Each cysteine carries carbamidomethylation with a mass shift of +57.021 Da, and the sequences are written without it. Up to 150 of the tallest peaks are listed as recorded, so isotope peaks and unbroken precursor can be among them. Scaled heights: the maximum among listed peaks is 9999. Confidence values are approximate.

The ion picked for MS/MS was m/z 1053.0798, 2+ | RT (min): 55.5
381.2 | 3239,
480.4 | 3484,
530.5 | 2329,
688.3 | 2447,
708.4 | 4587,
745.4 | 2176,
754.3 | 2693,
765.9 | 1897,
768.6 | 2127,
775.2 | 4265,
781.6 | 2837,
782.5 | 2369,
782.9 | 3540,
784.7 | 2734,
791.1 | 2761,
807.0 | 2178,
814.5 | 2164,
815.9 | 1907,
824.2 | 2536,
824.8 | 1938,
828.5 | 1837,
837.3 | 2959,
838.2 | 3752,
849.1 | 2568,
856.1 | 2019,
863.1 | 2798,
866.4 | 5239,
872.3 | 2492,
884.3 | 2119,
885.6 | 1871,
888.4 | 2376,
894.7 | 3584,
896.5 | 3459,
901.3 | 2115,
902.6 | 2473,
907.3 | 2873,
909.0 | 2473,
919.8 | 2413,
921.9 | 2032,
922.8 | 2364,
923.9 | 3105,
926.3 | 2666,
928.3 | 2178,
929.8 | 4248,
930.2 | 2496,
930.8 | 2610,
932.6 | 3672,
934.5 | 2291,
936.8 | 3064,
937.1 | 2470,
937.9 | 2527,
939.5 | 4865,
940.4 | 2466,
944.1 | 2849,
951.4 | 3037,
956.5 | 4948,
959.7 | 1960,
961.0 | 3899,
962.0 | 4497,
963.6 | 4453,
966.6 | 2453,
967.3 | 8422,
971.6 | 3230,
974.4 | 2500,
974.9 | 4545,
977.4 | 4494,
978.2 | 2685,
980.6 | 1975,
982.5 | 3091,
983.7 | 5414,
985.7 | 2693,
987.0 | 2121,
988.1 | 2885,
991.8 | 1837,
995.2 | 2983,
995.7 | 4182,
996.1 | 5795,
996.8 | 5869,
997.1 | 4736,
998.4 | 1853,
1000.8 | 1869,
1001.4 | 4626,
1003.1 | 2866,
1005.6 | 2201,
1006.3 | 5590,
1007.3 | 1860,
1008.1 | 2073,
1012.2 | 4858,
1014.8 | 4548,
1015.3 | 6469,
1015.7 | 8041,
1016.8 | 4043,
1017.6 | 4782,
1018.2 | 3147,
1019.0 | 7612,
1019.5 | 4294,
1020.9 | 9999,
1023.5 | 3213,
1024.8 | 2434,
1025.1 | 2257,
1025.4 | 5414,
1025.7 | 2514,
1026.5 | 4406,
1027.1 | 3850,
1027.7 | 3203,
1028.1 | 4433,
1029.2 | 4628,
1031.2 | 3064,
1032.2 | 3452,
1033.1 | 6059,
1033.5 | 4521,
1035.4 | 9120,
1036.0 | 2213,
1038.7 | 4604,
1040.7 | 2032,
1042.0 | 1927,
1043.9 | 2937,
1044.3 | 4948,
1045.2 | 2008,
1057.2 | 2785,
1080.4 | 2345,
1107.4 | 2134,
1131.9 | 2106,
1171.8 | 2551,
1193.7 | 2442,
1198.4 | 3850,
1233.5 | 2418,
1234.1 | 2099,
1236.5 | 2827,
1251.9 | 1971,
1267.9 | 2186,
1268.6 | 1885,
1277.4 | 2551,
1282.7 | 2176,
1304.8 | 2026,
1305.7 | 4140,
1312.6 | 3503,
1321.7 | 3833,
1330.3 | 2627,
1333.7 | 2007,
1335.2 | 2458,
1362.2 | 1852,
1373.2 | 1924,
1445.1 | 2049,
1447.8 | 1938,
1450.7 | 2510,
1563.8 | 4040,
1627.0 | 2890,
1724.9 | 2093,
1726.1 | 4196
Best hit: IESIVNKQIKDELDVFSK (high, 90%)
Modifications: none; Precursor error: +1.6 ppm; Intensity explained: 10%; Residues whose order the peaks leave open: E2-V5, N6-K7, K10-D11, L13-D14, F16-K18
Fragment matches: 381.2 [y3]; 480.4 [y4]; 708.4 [y6]; 837.3 [y7]; 934.5 [y8-H2O]; 996.8 [y17^2+]; 1025.4 [b9]; 1044.3 [prec-H2O^2+]; 1080.4 [y9]; 1193.7 [y10]; 1268.6 [b11]; 1321.7 [y11]; 1563.8 [y13]; 1724.9 [b15]

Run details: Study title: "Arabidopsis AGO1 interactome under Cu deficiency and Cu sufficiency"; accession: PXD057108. organism=Arabidopsis thaliana. Sample conditions: strain: Col-0; material: seedlings; time: 12 days growth; extract: Strep-Tactin affinity purification of TST-AGO1 complexes. enzyme=trypsin. Run on Orbitrap Fusion, fragmented with CID. Fragment masses are of low resolution, good to about 0.5 m/z.